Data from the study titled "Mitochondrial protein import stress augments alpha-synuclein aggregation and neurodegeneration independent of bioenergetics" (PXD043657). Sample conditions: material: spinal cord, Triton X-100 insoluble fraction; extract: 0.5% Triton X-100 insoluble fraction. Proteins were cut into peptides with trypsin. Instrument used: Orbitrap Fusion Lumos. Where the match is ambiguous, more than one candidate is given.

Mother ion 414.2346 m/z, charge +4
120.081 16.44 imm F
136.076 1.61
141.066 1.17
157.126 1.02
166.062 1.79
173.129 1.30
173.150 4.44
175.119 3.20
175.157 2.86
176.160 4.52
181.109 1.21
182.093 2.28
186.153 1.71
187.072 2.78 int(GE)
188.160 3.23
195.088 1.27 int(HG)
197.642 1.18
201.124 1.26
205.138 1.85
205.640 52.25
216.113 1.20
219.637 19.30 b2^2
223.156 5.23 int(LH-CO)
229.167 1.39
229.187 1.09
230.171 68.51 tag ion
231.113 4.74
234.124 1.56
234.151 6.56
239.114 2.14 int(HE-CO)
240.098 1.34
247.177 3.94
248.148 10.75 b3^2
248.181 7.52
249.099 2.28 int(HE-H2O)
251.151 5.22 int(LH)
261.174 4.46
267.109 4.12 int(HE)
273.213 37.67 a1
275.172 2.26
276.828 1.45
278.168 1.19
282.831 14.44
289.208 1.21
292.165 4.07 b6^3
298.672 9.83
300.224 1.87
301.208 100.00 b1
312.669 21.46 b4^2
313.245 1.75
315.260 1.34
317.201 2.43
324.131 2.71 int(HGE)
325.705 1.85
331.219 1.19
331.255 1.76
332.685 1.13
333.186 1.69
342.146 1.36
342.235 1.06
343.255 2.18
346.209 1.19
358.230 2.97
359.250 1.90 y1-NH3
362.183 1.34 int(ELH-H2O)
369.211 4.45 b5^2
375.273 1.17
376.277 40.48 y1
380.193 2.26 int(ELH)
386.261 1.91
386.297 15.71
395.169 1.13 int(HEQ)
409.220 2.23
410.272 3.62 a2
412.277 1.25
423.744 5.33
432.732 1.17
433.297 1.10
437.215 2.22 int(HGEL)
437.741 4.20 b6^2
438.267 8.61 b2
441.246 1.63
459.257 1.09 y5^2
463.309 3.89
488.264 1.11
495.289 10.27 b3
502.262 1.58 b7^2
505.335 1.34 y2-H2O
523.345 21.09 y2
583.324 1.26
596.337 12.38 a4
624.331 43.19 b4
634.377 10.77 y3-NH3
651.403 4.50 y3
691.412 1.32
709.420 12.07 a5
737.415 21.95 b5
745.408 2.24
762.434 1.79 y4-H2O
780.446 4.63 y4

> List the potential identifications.
(tmt)-AHGELHEQFK(tmt) (0.99)

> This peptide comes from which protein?
Dedicator of cytokinesis protein 7 (Dock7, Q8R1A4), residues 1943 to 1952.

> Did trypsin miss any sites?
No missed cleavages.

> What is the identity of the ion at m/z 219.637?
The ion at m/z 219.637 is b2^2, corresponding to the first 2 residues (AH), charge 2+.